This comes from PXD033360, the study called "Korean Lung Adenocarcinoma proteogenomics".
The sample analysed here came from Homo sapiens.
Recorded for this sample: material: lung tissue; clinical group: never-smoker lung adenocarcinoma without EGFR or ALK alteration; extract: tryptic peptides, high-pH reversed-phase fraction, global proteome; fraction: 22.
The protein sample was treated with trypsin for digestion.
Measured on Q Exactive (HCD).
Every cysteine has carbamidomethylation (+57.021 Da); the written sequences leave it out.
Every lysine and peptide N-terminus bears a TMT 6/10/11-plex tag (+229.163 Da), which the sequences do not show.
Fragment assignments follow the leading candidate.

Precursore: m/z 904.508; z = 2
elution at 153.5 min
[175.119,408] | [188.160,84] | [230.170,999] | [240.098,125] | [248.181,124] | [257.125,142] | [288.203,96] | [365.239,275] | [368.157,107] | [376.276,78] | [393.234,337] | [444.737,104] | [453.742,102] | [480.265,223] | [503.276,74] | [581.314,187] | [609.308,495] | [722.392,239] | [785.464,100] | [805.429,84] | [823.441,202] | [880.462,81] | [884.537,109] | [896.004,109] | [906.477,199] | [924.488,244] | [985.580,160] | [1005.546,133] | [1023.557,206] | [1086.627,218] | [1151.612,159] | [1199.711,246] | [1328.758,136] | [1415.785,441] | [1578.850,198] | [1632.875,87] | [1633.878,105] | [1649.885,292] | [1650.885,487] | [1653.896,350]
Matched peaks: [(175.119, "y1"), (230.170, "tag ion"), (257.125, "int. QQ"), (288.203, "y2"), (365.239, "a1"), (393.234, "b1"), (480.265, "b2"), (581.314, "a3"), (609.308, "b3"), (722.392, "b4"), (785.464, "y6"), (805.429, "b5-H2O"), (823.441, "b5"), (884.537, "y7"), (896.004, "precursor-NH3^2+"), (906.477, "b6-H2O"), (924.488, "b6"), (985.580, "y8"), (1005.546, "b7-H2O"), (1023.557, "b7"), (1086.627, "y9"), (1151.612, "b8"), (1199.711, "y10"), (1328.758, "y11"), (1415.785, "y12")]
Suggested sequence: YSELTTVQQQLIR [99%]
Modifications: only the fixed ones | Backbone bonds with an ion: 10 of 12 | From protein: Exportin-T (XPOT, O43592) | Position in protein: 68-80 | Organism: Homo sapiens | Residues the ladder does not order: Q9-L11